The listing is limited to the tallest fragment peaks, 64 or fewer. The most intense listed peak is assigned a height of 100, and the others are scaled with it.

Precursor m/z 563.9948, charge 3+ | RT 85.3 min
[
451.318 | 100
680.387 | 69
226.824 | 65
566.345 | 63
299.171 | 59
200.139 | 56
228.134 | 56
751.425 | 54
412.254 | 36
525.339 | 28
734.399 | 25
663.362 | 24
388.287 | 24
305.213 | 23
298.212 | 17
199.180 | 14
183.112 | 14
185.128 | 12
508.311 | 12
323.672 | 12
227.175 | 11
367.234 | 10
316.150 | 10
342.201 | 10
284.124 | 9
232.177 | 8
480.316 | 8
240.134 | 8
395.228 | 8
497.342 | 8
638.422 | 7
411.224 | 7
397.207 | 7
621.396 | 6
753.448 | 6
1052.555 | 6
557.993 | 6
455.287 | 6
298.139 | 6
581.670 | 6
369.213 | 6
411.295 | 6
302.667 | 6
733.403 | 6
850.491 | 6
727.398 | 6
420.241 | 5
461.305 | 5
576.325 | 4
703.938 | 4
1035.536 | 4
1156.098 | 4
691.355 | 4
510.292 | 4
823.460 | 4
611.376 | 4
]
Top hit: NLALLLDSVANDK(+304.21)
Est. probability: 99%
Runners-up: none close
Molecular formula: C68[13C]7H129N17[15N]2O24
Theoretical neutral mass: 1688.9633 Da
Share of listed intensity explained: 76%
Backbone bonds with an ion: 11 of 12
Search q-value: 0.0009
Precursor neutral mass: 1688.963 Da
Order taken from the database: N1-L2
Annotated peaks:
[
451.318 | 100 = y1
680.387 | 69 = y3
226.824 | 65 = unknown
566.345 | 63 = y2
299.171 | 59 = b3
200.139 | 56 = a2
228.134 | 56 = b2
751.425 | 54 = y4
412.254 | 36 = b4
525.339 | 28 = b5
734.399 | 25 = y4-NH3
663.362 | 24 = y3-NH3
388.287 | 24 = unknown
305.213 | 23 = cleaved tag
298.212 | 17 = internal-LAL
199.180 | 14 = internal-LL-CO
183.112 | 14 = unknown
185.128 | 12 = internal-LA
508.311 | 12 = b5-NH3
323.672 | 12 = unknown
227.175 | 11 = internal-LL
367.234 | 10 = unknown
316.150 | 10 = internal-LDS
342.201 | 10 = internal-LLD
284.124 | 9 = unknown
232.177 | 8 = unknown
480.316 | 8 = unknown
240.134 | 8 = unknown
395.228 | 8 = b4-NH3
497.342 | 8 = a5
638.422 | 7 = b6
411.224 | 7 = unknown
397.207 | 7 = unknown
621.396 | 6 = b6-NH3
753.448 | 6 = b7
1052.555 | 6 = y7
557.993 | 6 = prec-H2O³⁺
455.287 | 6 = internal-LLLD
298.139 | 6 = internal-LDS-H2O
581.670 | 6 = unknown
369.213 | 6 = unknown
411.295 | 6 = internal-LALL
302.667 | 6 = unknown
733.403 | 6 = unknown
850.491 | 6 = y5
727.398 | 6 = unknown
420.241 | 5 = unknown
461.305 | 5 = unknown
576.325 | 4 = unknown
703.938 | 4 = unknown
1035.536 | 4 = unknown
1156.098 | 4 = unknown
691.355 | 4 = unknown
510.292 | 4 = unknown
823.460 | 4 = b8-NH3
611.376 | 4 = unknown
]

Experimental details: Digestion of the proteins employed trypsin. The experiment used Orbitrap Fusion Lumos as its mass spectrometer.